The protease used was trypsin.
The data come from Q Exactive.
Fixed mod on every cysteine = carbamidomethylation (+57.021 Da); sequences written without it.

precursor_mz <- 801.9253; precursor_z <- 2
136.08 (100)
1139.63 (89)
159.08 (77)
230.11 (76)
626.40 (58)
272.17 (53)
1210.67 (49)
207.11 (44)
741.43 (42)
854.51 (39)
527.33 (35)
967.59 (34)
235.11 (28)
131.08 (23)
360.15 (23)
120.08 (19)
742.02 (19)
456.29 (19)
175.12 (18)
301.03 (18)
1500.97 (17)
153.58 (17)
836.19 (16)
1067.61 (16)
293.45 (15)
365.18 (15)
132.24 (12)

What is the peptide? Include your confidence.
SAAYAGDLLDVAAIPR (very high)

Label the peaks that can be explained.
[(136.08, "imm. Y"), (1139.63, "y11"), (159.08, "b2"), (230.11, "b3"), (626.40, "y6"), (272.17, "y2"), (1210.67, "y12"), (207.11, "internal-AY-28"), (741.43, "y7"), (854.51, "y8"), (527.33, "y5"), (967.59, "y9"), (235.11, "internal-AY"), (131.08, "a2"), (456.29, "y4"), (175.12, "y1")]

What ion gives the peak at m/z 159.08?
The identity of the m/z 159.08 peak is b2: the first 2 residues (SA), charge 1+.

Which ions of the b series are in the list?
b2 and b3.

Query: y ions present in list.
y1, y2, y4, y5, y6, y7, y8, y9, y11 and y12.